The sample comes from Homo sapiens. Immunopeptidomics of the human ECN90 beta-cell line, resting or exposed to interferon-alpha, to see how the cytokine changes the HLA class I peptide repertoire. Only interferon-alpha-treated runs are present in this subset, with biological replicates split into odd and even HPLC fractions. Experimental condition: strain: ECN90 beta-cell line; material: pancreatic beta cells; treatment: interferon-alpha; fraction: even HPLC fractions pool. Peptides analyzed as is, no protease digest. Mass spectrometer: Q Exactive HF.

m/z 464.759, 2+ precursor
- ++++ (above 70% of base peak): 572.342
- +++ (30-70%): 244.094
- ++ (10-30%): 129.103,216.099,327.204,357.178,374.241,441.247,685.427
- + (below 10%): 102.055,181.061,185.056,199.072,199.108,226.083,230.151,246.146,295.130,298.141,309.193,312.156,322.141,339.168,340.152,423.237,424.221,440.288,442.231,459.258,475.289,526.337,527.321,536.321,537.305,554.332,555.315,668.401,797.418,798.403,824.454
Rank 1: NEIPTKNI
Match confidence: 0.99
Monoisotopic mass: 927.5025 Da
Intensity explained: 84%
Bonds covered: 6 of 7
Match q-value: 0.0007
Protein's organism: Homo sapiens
Precursor neutral mass: 927.503 Da
Peak assignments: {"572.34": "y5", "244.09": "b2", "685.43": "y6", "216.10": "a2", "357.18": "b3", "327.20": "PTK internal", "441.25": "PTKN internal", "374.24": "y3", "226.08": "b2-H2O", "555.32": "y5-NH3", "554.33": "y5-H2O", "475.29": "y4", "230.15": "TK internal", "340.15": "b3-NH3", "440.29": "IPTK internal", "199.11": "PT internal", "246.15": "y2", "339.17": "b3-H2O", "797.42": "b7", "668.40": "y6-NH3", "102.06": "E immonium", "309.19": "PTK-H2O internal"}